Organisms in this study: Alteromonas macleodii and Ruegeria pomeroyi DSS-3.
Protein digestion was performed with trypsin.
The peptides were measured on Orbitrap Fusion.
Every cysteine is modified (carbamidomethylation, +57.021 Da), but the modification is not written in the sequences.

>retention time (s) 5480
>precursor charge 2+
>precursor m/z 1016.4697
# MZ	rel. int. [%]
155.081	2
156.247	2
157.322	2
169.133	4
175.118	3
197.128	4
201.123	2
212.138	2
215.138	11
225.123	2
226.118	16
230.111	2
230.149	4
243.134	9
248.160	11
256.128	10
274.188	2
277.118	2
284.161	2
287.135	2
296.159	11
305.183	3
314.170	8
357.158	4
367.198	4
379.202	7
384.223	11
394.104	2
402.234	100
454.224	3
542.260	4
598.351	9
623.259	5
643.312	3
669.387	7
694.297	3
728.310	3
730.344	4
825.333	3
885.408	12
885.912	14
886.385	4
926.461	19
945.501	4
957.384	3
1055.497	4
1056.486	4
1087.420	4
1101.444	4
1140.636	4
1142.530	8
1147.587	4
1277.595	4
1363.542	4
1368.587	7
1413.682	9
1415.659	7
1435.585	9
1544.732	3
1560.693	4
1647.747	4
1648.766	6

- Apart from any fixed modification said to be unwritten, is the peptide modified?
  No, nothing to report.

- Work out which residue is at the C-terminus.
  Residue: lysine (K).

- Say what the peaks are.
  248.160 (y2), 305.183 (y3), 402.234 (y4), 598.351 (y6), 669.387 (y7), 945.501 (y9), 1147.587 (y11), 1413.682 (y13), 1544.732 (y14), 885.408 (y16++), 1087.420 (b9), 1363.542 (b11), 230.149 (y2-H2O), 384.223 (y4-H2O), 155.081 (int PG), 169.133 (int PV-CO), 197.128 (int PV), 226.118 (int PQ), 256.128 (int PGT), 277.118 (int FE), 357.158 (int PQM), 623.259 (int PQMHE), 694.297 (int PQMHEA), 885.912 (y16++ M+1)

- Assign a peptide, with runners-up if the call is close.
  1. FDPQMHEAMFEAPVPGTK | 99%

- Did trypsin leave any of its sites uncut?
  No, none.